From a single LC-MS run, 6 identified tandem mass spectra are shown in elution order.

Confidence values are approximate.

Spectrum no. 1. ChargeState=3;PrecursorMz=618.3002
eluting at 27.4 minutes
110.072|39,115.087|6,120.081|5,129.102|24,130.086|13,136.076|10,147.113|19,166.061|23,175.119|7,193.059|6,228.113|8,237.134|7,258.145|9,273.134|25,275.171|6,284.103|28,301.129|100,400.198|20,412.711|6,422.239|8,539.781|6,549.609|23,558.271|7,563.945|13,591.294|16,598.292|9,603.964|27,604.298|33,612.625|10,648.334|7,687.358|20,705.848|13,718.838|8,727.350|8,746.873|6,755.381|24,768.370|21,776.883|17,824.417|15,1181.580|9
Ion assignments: 110.07 is imm. H, 120.08 is imm. F, 129.10 is y1-H2O, 130.09 is y1-NH3, 136.08 is imm. Y, 147.11 is y1, 237.13 is HV internal, 258.15 is y2-NH3, 273.13 is a2, 275.17 is y2, 301.13 is b2, 400.20 is b3, 412.71 is y6++, 422.24 is y3, 563.95 is y14+++, 612.63 is prec-NH3+++, 687.36 is y5, 718.84 is y12-NH3++, 727.35 is y12++, 768.37 is y13-NH3++, 776.88 is y13++, 824.42 is y6
Peptide call: YHVDRSGN(+0.98)VHHQFQK [85%]; or YHVDR(+0.98)SGNVHHQFQK [10%]
Positional isomers that this scan does not fully resolve.
Theoretical neutral mass: 1851.8765 Da | Matched intensity: 61% | Measured neutral mass: 1851.879 Da

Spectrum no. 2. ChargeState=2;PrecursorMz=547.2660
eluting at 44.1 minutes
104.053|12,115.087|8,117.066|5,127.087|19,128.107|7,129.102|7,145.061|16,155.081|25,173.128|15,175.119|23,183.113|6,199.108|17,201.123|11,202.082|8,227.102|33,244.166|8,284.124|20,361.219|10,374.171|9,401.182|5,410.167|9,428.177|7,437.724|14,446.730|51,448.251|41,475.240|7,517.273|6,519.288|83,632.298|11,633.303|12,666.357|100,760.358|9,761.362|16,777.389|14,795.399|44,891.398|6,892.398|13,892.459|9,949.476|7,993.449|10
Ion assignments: 117.07 is a2, 127.09 is GP-CO internal, 145.06 is b2, 155.08 is GP internal, 175.12 is y1, 199.11 is PE-CO internal, 202.08 is b3, 227.10 is PE internal, 284.12 is GPE internal, 361.22 is y3, 374.17 is PEF internal, 410.17 is b5-H2O, 428.18 is b5, 437.72 is y8-H2O++, 446.73 is y8++, 448.25 is y4, 475.24 is y9++, 519.29 is y5, 666.36 is y6, 777.39 is y7-H2O, 795.40 is y7, 892.46 is y8, 949.48 is y9
Peptide call: SGGPEFASSVR [99%]
Theoretical neutral mass: 1092.5200 Da | Matched intensity: 78% | Measured neutral mass: 1092.517 Da

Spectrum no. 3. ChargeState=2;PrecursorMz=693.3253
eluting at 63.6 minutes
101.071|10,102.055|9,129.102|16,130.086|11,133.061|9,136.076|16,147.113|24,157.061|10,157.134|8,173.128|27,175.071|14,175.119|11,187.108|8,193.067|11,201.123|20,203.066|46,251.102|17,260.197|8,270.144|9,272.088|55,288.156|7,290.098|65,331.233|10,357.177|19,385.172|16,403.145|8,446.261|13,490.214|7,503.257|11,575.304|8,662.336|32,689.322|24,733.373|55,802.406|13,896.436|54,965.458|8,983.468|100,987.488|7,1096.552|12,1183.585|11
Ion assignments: 102.06 is imm. E, 129.10 is y1-H2O, 130.09 is y1-NH3, 136.08 is imm. Y, 147.11 is y1, 173.13 is SL-CO internal, 175.07 is a2, 201.12 is SL internal, 203.07 is b2, 251.10 is SY internal, 260.20 is y2, 270.14 is SLS-H2O internal, 272.09 is b3-H2O, 288.16 is SLS internal, 290.10 is b3, 331.23 is y3, 385.17 is b4-H2O, 403.15 is ASED internal, 446.26 is y4, 490.21 is b5, 575.30 is y5, 662.34 is y6, 733.37 is y7, 896.44 is y8, 965.46 is y9-H2O, 983.47 is y9, 1096.55 is y10, 1183.59 is y11
Peptide call: SDSLSYASEDALK [99%]
Theoretical neutral mass: 1384.6358 Da | Matched intensity: 83% | Measured neutral mass: 1384.636 Da

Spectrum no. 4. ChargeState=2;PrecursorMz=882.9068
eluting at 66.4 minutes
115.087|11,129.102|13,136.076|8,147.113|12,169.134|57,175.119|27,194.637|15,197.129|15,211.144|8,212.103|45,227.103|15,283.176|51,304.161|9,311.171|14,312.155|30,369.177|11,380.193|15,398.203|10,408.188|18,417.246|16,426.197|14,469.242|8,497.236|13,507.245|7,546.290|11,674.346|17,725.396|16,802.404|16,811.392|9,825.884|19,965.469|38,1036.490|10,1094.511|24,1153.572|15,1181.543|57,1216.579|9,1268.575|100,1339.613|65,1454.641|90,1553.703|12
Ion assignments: 136.08 is imm. Y, 169.13 is PV-CO internal, 175.12 is y1, 197.13 is PV internal, 212.10 is b3, 283.18 is a4, 304.16 is y2, 311.17 is b4, 312.16 is PVD internal, 369.18 is GPVD internal, 398.20 is a5, 408.19 is b5-H2O, 417.25 is y3, 426.20 is b5, 469.24 is a6, 497.24 is b6, 546.29 is y4, 674.35 is y5, 802.40 is y6, 825.88 is y14++, 965.47 is y7, 1094.51 is y8, 1181.54 is y9, 1268.58 is y10, 1339.61 is y11, 1454.64 is y12, 1553.70 is y13
Peptide call: GGPVDASSEYQQELER [99%]
Theoretical neutral mass: 1763.7962 Da | Matched intensity: 84% | Measured neutral mass: 1763.799 Da

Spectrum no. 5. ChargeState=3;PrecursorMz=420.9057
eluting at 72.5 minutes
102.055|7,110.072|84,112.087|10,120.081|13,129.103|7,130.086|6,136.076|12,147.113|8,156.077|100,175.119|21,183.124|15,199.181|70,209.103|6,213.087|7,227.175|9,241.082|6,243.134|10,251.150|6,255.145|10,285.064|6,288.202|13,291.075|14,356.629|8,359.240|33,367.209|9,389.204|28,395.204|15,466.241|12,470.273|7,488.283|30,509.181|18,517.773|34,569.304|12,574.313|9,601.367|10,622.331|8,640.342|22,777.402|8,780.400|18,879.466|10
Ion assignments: 110.07 is imm. H, 156.08 is y1, 199.18 is a2, 209.10 is HA internal, 227.18 is b2, 251.15 is LH internal, 255.15 is y2, 389.20 is y7++, 395.20 is SGLH internal, 517.77 is y10++, 569.30 is y5, 574.31 is y11++, 622.33 is y6-H2O, 640.34 is y6, 777.40 is y7
Peptide call: LISGLHASINVH [99%]
Theoretical neutral mass: 1259.6986 Da | Matched intensity: 58% | Measured neutral mass: 1259.695 Da

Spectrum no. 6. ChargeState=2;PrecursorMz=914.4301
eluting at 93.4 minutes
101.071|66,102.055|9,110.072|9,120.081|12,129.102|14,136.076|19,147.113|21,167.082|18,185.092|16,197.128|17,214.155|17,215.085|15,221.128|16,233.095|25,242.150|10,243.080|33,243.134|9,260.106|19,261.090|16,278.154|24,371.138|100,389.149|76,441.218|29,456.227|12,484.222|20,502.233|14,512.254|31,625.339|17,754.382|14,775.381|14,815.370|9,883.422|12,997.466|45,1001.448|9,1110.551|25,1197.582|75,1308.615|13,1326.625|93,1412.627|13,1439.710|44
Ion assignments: 101.07 is imm. Q, 102.06 is a1, 129.10 is y1-H2O, 136.08 is imm. Y, 147.11 is y1, 214.16 is QI-CO internal, 233.10 is a2, 242.15 is QI internal, 243.08 is b2-H2O, 243.13 is IE internal, 260.11 is MQ internal, 261.09 is b2, 278.15 is y2, 371.14 is b3-H2O, 389.15 is b3, 441.22 is y3, 484.22 is b4-H2O, 502.23 is b4, 512.25 is y4, 625.34 is y5, 754.38 is y6, 775.38 is y13-H2O++, 883.42 is y7, 997.47 is y8, 1110.55 is y9, 1197.58 is y10, 1308.62 is y11-H2O, 1326.63 is y11, 1439.71 is y12
Peptide call: EMQIESLNEELAYMK [99%]
Theoretical neutral mass: 1826.8430 Da | Matched intensity: 86% | Measured neutral mass: 1826.846 Da

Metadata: Species of origin: Homo sapiens. The peptide ions were fragmented by HCD.